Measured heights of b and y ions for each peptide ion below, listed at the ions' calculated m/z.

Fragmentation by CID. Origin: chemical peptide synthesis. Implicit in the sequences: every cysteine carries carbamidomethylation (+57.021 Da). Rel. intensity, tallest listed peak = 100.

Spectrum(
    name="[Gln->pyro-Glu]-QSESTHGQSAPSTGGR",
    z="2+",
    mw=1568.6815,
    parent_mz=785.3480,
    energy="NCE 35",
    mz=np.array([289.162, 328.114, 390.210, 477.242, 498.704, 527.755, 574.294, 578.279, 590.747, 621.795, 645.331, 653.253, 686.316, 710.274, 732.363, 838.333, 860.422, 917.444, 925.365, 996.402, 1054.502, 1093.454, 1155.550, 1180.487, 1281.534]),
    i=np.array([5, 2, 3, 3, 2, 22, 100, 5, 1, 11, 23, 22, 2, 13, 39, 29, 14, 74, 12, 30, 15, 1, 1, 1, 2]),
    ion=["y3+", "b3+", "y4+", "y5+", "b10++", "y11++", "y6+", "y12++", "b12++", "y13++", "y7+", "b6+", "y14++", "b7+", "y8+", "b8+", "y9+", "y10+", "b9+", "b10+", "y11+", "b11+", "y12+", "b12+", "b13+"]
)

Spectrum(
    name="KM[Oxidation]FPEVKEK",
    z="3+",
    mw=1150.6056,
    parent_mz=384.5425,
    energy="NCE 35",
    mz=np.array([147.113, 202.629, 212.107, 252.163, 260.633, 276.155, 316.684, 325.154, 365.211, 404.250, 423.206, 438.745, 503.319, 512.263, 520.259, 632.361, 649.301, 729.414, 748.370]),
    i=np.array([11, 2, 2, 100, 2, 6, 1, 4, 7, 12, 9, 7, 36, 34, 3, 13, 25, 5, 3]),
    ion=["y1+", "y3++", "b3++", "y4++", "b4++", "y2+", "y5++", "b5++", "y6++", "y3+", "b3+", "y7++", "y4+", "y8++", "b4+", "y5+", "b5+", "y6+", "b6+"]
)

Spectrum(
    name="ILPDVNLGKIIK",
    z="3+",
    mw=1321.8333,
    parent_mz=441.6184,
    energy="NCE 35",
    mz=np.array([227.175, 538.324, 548.840, 605.382]),
    i=np.array([10, 1, 100, 2]),
    ion=["b2+", "b5+", "y10++", "y11++"]
)

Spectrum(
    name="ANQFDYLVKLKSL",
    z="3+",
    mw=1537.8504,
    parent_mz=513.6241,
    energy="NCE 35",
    mz=np.array([186.087, 219.134, 294.708, 314.146, 344.242, 400.784, 460.313, 461.214, 482.315, 539.829, 540.280, 576.241, 588.408, 613.363, 677.392, 687.476, 734.414, 739.305]),
    i=np.array([6, 1, 3, 4, 2, 5, 4, 3, 17, 25, 12, 2, 2, 85, 100, 2, 5, 2]),
    ion=["b2+", "y2+", "y5++", "b3+", "y6++", "y7++", "y4+", "b4+", "y8++", "y9++", "b9++", "b5+", "y5+", "y10++", "y11++", "y6+", "y12++", "b6+"]
)

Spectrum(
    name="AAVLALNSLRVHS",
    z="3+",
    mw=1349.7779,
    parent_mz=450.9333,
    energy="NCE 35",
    mz=np.array([143.081, 242.150, 243.109, 355.234, 406.722, 498.783, 554.846, 555.325, 604.859, 640.378]),
    i=np.array([5, 11, 2, 7, 5, 58, 1, 100, 83, 4]),
    ion=["b2+", "b3+", "y2+", "b4+", "y7++", "y9++", "b11++", "y10++", "y11++", "y12++"]
)

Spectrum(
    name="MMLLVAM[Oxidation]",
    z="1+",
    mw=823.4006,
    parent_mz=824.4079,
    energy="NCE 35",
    mz=np.array([237.090, 263.088, 336.159, 376.172, 449.243, 489.256, 562.327, 588.325, 659.362, 693.367]),
    i=np.array([3, 3, 17, 15, 13, 28, 18, 100, 81, 5]),
    ion=["y2+", "b2+", "y3+", "b3+", "y4+", "b4+", "y5+", "b5+", "b6+", "y6+"]
)

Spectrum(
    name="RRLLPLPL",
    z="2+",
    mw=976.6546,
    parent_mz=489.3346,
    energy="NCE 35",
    mz=np.array([229.155, 270.192, 313.210, 318.719, 342.239, 375.261, 411.284, 423.787, 426.294, 439.292, 539.378, 552.376, 636.430, 749.514, 821.561]),
    i=np.array([100, 4, 5, 10, 5, 42, 2, 32, 5, 11, 12, 6, 2, 33, 2]),
    ion=["y2+", "b4++", "b2+", "b5++", "y3+", "b6++", "y7++", "b7++", "b3+", "y4+", "b4+", "y5+", "b5+", "b6+", "y7+"]
)

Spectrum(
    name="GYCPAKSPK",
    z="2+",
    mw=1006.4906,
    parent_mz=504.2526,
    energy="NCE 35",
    mz=np.array([221.092, 244.166, 331.198, 381.123, 394.210, 459.293, 475.742, 478.175, 530.330, 549.213, 627.382, 677.308, 764.340, 787.413, 861.392]),
    i=np.array([7, 11, 9, 30, 37, 12, 10, 5, 1, 3, 100, 7, 14, 13, 5]),
    ion=["b2+", "y2+", "y3+", "b3+", "y7++", "y4+", "y8++", "b4+", "y5+", "b5+", "y6+", "b6+", "b7+", "y7+", "b8+"]
)

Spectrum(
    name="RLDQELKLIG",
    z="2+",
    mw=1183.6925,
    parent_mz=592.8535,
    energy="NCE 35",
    mz=np.array([189.123, 270.192, 302.207, 336.718, 385.219, 430.302, 442.253, 498.795, 513.278, 514.803, 543.386, 555.338, 642.321, 755.405, 800.488, 883.500, 996.584]),
    i=np.array([2, 1, 4, 3, 13, 4, 2, 100, 5, 2, 6, 82, 15, 44, 4, 42, 4]),
    ion=["y2+", "b2+", "y3+", "y6++", "b3+", "y4+", "b7++", "b8++", "b4+", "y9++", "y5+", "b9++", "b5+", "b6+", "y7+", "b7+", "b8+"]
)

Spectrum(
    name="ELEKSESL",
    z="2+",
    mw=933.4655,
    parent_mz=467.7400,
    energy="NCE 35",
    mz=np.array([219.134, 243.134, 346.677, 402.193, 435.209, 563.304, 692.346, 803.378]),
    i=np.array([10, 2, 2, 8, 100, 7, 4, 4]),
    ion=["y2+", "b2+", "y6++", "b7++", "y4+", "y5+", "y6+", "b7+"]
)

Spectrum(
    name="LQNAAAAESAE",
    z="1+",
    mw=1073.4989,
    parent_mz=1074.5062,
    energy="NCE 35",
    mz=np.array([427.230, 435.172, 498.267, 569.304, 577.246, 640.341, 648.284, 719.321, 769.384, 833.364, 856.416, 927.453, 961.422]),
    i=np.array([2, 2, 2, 9, 10, 28, 4, 4, 62, 13, 36, 100, 3]),
    ion=["b4+", "y4+", "b5+", "b6+", "y6+", "b7+", "y7+", "y8+", "b8+", "y9+", "b9+", "b10+", "y10+"]
)